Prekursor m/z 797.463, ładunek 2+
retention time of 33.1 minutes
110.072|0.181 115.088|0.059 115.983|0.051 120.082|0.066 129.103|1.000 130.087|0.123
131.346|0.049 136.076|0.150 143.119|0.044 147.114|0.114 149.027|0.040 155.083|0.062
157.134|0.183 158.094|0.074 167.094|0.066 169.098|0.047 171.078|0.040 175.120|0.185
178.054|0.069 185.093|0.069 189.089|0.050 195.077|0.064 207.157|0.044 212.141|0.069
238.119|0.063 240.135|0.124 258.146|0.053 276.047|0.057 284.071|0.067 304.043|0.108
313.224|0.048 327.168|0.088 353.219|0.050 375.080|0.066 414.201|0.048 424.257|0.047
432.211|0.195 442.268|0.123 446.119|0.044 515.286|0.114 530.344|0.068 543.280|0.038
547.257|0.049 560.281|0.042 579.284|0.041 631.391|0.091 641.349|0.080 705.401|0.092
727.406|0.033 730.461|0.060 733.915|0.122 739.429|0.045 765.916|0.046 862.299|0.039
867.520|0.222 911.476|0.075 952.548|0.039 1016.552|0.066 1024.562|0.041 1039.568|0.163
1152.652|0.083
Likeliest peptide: AIKELGDHVTNLRK
Match confidence: confident
Molecular formula: C69H120N22O21 | Monoisotopic mass: 1592.8998 Da | Share of listed intensity explained: 47% | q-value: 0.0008 | Protein: Ferritin heavy chain (FTH1, P02794) | Taxon: Homo sapiens | Measured neutral mass: 1592.911 Da | Order not fixed by the main ion series: A1-I2, G6-D7, N11-R13
Peak assignments: y_1+ 147.114, y_4+ 530.344, y_5+ 631.391, y_6+ 730.461, y_7+ 867.520, y_9+ 1039.568, y_10+ 1152.652, y_11++ 641.349, y_12++ 705.401, b_3+ 313.224, b_4+ 442.268, b_7+ 727.406, y_1-H2O+ 129.103, y_1-NH3+ 130.087, b_4-H2O+ 424.257, a_2+ 157.134, imm(H) 110.072

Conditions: Sample: Homo sapiens. Experimental condition: material: post-mortem brain sections (striatum and midbrain, pooled); extract: streptavidin bead capture of BAR-biotinylated proteins. Protease for the digest: trypsin. Instrument = Orbitrap Fusion; fragmentation = HCD.